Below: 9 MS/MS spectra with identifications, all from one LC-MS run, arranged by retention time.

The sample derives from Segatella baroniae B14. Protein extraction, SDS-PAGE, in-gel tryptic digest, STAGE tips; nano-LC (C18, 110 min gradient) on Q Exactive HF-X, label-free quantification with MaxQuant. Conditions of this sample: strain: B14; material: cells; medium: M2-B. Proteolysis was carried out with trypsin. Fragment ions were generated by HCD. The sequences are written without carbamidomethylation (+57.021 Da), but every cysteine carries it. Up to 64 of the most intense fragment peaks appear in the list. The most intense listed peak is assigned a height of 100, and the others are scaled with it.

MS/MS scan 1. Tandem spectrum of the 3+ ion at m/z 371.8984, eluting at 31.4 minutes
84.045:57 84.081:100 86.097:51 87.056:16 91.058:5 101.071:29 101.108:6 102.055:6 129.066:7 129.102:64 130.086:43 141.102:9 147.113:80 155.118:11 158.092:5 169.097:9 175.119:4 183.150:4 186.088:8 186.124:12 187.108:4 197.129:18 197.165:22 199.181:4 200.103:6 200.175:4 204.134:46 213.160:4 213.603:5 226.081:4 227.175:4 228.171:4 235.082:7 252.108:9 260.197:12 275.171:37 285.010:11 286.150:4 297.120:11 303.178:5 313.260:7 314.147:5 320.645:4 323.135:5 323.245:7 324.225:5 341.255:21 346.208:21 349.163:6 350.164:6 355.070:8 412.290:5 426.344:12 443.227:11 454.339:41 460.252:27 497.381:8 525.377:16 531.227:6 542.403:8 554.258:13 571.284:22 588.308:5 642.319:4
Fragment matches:
84.045	immonium Q-NH3
84.081	immonium K-NH3
86.097	immonium L/I
87.056	immonium N
101.071	immonium Q
101.108	a1
129.066	internal AG
129.102	y1-H2O
130.086	y1-NH3
147.113	y1
158.092	internal NA-CO
186.088	internal NA
186.124	y2-H2O
187.108	y2-NH3
199.181	internal LL-CO
200.103	internal AQ
200.175	a2
204.134	y2
213.160	internal VL
227.175	internal LL
228.171	b2
275.171	y3
313.260	a3
314.147	internal AQN
323.245	b3-H2O
324.225	b3-NH3
341.255	b3
346.208	y4
426.344	a4
443.227	y5-NH3
454.339	b4
460.252	y5
497.381	a5
525.377	b5
571.284	y6-NH3
588.308	y6
642.319	y7-NH3
Possible peptides:
1. KVLLAQNAAGK selected as M+1 (very high, 99%)
Share of listed intensity explained: 79%

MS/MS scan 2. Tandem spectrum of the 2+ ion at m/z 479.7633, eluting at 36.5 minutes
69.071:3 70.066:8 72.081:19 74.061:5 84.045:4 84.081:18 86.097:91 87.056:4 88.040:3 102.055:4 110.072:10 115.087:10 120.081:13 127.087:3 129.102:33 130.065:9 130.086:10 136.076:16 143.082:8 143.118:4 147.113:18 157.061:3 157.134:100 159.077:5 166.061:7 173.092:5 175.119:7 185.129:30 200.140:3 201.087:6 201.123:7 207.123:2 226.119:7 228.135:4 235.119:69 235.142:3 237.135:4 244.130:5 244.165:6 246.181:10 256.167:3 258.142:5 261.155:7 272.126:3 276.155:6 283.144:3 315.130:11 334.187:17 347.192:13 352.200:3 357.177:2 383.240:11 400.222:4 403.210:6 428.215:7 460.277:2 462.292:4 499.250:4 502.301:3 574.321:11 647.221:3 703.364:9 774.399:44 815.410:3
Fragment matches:
84.045	immonium E-H2O
84.081	immonium K-NH3
86.097	immonium L/I
87.056	immonium N
102.055	immonium E
129.102	y1-H2O
130.086	y1-NH3
147.113	y1
157.134	a2
173.092	internal AE-CO
185.129	b2
200.140	internal NI-CO
201.087	internal AE
228.135	internal NI
256.167	b3
258.142	y2-H2O
276.155	y2
315.130	internal AEN
347.192	y3
357.177	internal ENI
428.215	internal IAEN
460.277	y4
499.250	b5
574.321	y5
703.364	y6
774.399	y7
Possible peptides:
1. AIAENIAEK (very high, 99%)
Share of listed intensity explained: 59%

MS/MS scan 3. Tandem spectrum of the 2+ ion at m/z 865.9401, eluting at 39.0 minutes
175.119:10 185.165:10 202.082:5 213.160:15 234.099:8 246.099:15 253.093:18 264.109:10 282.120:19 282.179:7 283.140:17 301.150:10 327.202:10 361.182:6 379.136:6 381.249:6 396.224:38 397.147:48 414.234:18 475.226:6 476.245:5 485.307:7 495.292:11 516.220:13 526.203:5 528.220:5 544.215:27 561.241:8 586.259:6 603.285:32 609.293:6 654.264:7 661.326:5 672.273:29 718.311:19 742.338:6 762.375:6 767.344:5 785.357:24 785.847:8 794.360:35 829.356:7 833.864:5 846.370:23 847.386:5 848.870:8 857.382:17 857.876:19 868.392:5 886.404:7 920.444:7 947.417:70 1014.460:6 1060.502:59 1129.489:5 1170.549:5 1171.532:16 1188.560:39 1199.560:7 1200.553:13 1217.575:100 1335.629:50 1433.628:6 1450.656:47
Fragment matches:
185.165	a2
213.160	b2
301.150	y3-NH3
327.202	b3
396.224	b4-H2O
414.234	b4
476.245	y5
495.292	b5-H2O
609.293	y13++
661.326	y7
762.375	y8
920.444	y10
1199.560	y13-H2O
1200.553	y13-NH3
1217.575	y13
Possible peptides:
1. LVNSVPAESATNASANGK selected as M+1 (high, 90%)
Share of listed intensity explained: 24%

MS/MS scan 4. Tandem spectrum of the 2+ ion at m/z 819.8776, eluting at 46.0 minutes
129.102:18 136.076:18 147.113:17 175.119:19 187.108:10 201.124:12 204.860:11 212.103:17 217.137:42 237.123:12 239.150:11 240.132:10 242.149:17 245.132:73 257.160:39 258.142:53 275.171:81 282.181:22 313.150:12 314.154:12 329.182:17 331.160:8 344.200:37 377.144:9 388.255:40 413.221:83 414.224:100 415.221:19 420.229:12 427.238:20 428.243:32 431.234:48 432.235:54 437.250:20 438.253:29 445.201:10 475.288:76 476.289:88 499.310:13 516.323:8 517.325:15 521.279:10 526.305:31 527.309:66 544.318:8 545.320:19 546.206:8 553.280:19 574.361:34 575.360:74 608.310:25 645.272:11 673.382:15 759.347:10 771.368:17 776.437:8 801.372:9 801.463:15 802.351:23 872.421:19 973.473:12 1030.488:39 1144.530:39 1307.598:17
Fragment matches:
129.102	y1-H2O
136.076	immonium Y
147.113	y1
212.103	b3-H2O
313.150	b4-H2O
331.160	b4
420.229	y3
521.279	y4
608.310	y5
771.368	y6
872.421	y7
973.473	y8
1030.488	y9
1144.530	y10
1307.598	y11
Possible peptides:
1. GTATYNGTTYSTCLK selected as M+1 (high, 90%)
Share of listed intensity explained: 16%

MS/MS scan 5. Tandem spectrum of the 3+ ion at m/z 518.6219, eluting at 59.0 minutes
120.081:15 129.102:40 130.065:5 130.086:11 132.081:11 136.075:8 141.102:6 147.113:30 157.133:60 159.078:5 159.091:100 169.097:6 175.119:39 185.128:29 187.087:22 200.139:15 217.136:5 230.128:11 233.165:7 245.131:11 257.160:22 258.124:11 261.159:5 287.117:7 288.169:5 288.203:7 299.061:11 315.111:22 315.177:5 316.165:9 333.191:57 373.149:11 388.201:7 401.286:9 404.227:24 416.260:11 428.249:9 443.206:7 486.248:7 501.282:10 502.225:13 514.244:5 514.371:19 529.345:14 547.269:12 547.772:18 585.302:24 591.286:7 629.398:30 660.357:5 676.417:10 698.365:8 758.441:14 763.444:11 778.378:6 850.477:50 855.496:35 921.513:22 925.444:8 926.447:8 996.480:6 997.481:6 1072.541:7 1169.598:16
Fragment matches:
157.133	a2
175.119	y1
185.128	b2
261.159	b6-NH3++
288.203	y2
315.111	internal PGC
401.286	y3
428.249	y7++
443.206	internal KPGC
514.371	y4
585.302	y10++
629.398	y5
698.365	b7
758.441	y6
855.496	y7
1072.541	y9
1169.598	y10
Possible peptides:
1. ALAKPGCPEDLILR selected as M+1 (very high, 99%)
Share of listed intensity explained: 33%

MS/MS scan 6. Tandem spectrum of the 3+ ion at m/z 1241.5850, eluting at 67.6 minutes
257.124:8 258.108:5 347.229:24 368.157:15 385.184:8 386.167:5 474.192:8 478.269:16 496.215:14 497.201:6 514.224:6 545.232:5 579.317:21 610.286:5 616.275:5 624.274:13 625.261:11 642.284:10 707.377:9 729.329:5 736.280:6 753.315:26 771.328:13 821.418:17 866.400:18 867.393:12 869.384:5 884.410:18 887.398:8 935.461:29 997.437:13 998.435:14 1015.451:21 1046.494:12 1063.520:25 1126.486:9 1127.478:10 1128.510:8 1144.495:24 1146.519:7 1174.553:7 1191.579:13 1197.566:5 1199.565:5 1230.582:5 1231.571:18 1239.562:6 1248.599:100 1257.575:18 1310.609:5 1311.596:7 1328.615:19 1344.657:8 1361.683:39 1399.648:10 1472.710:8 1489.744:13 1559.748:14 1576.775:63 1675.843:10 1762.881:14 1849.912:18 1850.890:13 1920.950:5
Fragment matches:
257.124	internal QQ
258.108	b2
347.229	y3
368.157	b3-H2O
385.184	internal QQQ
386.167	b3
478.269	y4
496.215	b4-H2O
497.201	b4-NH3
514.224	b4
579.317	y5
624.274	b5-H2O
625.261	b5-NH3
642.284	b5
707.377	y6
753.315	b6-H2O
771.328	b6
821.418	y7
866.400	b7-H2O
884.410	b7
935.461	y8
997.437	b8-H2O
998.435	b8-H2O M+1
1015.451	b8
1046.494	y9-NH3
1063.520	y9
1126.486	b9-H2O
1144.495	b9
1174.553	y10-NH3
1191.579	y10
1197.566	y23++
1230.582	y11-H2O
1231.571	y11-NH3
1239.562	b10-H2O
1248.599	y11
1257.575	b10
1310.609	b11-H2O
1311.596	b11-NH3
1328.615	b11
1344.657	y12-NH3
1361.683	y12
1399.648	b12
1472.710	y13-NH3
1489.744	y13
1559.748	y14-NH3
1576.775	y14
1675.843	y15
1762.881	y16
1849.912	y17
1920.950	y18
Possible peptides:
1. EQQQQELMELAASSNNASSVSQLGQQNNQTMLSK selected as M+1 (very high, 98%)
Share of listed intensity explained: 89%

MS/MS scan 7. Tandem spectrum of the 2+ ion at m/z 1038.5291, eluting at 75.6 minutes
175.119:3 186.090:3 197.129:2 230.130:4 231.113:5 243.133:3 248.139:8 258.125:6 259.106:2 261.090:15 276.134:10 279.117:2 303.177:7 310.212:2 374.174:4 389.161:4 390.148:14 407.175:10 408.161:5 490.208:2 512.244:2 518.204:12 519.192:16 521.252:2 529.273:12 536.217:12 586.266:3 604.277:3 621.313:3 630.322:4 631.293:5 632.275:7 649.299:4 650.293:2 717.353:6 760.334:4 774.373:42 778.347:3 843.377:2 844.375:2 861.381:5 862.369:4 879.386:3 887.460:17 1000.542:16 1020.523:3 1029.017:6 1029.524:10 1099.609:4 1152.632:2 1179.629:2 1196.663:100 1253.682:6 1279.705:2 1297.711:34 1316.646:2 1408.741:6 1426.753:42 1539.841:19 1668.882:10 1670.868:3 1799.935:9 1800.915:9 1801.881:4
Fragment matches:
175.119	y1
197.129	internal PV
243.133	internal EI
248.139	a2
258.125	b2-H2O
259.106	b2-NH3
261.090	internal ME
276.134	b2
279.117	internal FM
303.177	y3
310.212	internal PVL
374.174	internal MEI
389.161	b3-H2O
390.148	b3-NH3
407.175	b3
408.161	internal FME
512.244	y5-NH3
518.204	b4-H2O
519.192	b4-NH3
529.273	y5
536.217	b4
630.322	y6
631.293	b5-H2O
632.275	b5-NH3
649.299	b5
717.353	y7
760.334	b6-H2O
774.373	y8
778.347	b6
861.381	b7-H2O
862.369	b7-NH3
879.386	b7
887.460	y9
1000.542	y10
1029.017	precursor-H2O++
1029.524	precursor-H2O++ M+1
1099.609	y11
1179.629	y12-NH3
1196.663	y12
1279.705	y13-H2O
1297.711	y13
1408.741	y14-H2O
1426.753	y14
1539.841	y15
1668.882	y16
1799.935	y17
Possible peptides:
1. QFMEIETPVLIGSTPEGAR selected as M+1 (very high, 99%)
Share of listed intensity explained: 90%

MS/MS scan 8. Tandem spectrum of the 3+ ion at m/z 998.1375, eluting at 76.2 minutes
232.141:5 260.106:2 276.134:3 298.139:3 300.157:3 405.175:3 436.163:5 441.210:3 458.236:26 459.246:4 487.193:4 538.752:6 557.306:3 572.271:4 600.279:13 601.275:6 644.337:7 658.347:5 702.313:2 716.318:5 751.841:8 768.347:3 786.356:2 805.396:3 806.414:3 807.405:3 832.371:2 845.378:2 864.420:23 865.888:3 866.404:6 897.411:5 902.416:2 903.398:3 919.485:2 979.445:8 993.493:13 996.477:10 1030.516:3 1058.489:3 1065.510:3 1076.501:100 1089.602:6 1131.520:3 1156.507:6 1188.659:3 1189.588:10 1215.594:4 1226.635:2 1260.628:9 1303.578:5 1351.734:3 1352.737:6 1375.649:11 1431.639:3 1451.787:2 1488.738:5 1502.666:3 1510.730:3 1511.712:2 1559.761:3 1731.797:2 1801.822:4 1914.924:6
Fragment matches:
232.141	y2
260.106	internal VC
276.134	internal FQ
298.139	internal PAE
300.157	internal AEV
436.163	internal CFQ
441.210	y4-NH3
458.236	y4
487.193	b4
538.752	y10++
557.306	y5
600.279	b5
644.337	y6
716.318	b12++
751.841	b13++
807.405	y7
864.420	y8
865.888	b15++
897.411	b8
979.445	y9
996.477	b9
1058.489	y10-H2O
1076.501	y10
1156.507	b10
1189.588	y11
1260.628	y12
1303.578	b11
1375.649	y13
1431.639	b12
1488.738	y14
1502.666	b13
1559.761	y15
1801.822	b16
1914.924	b17
Possible peptides:
1. YEGHIPAEVCFQALDALPDGYSVPEGR selected as M+2 (very high, 99%)
Share of listed intensity explained: 74%

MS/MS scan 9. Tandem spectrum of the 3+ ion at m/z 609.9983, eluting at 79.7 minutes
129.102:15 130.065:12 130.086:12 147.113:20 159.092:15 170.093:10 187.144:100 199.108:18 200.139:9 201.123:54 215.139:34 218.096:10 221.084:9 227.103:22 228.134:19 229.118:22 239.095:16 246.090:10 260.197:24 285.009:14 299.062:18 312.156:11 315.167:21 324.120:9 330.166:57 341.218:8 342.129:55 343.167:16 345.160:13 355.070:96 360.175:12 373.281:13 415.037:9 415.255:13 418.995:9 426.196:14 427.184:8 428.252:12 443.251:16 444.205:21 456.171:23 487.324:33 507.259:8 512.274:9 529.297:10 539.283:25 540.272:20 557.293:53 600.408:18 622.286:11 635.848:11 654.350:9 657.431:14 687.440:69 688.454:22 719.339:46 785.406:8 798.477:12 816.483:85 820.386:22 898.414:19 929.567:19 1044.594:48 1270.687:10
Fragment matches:
129.102	y1-H2O
130.086	y1-NH3
147.113	y1
187.144	y3++
199.108	internal PE-CO
200.139	internal IN-CO
201.123	internal SI
215.139	b2
227.103	internal PE
228.134	internal IN
229.118	internal ID
260.197	y2
312.156	b3-H2O
315.167	internal SIN
324.120	internal PED-H2O
330.166	b3
341.218	internal INI
342.129	internal PED
373.281	y3
415.255	a4
428.252	internal SINI
443.251	b4
456.171	internal NPED
487.324	y4
529.297	a5
539.283	b5-H2O
540.272	b5-NH3
557.293	b5
600.408	y5
635.848	y11++
654.350	b6
687.440	y6
798.477	y7-H2O
816.483	y7
898.414	b8
929.567	y8
1044.594	y9
1270.687	y11
Possible peptides:
1. TIDINPEDIESINILK selected as M+1 (very high, 99%)
Share of listed intensity explained: 69%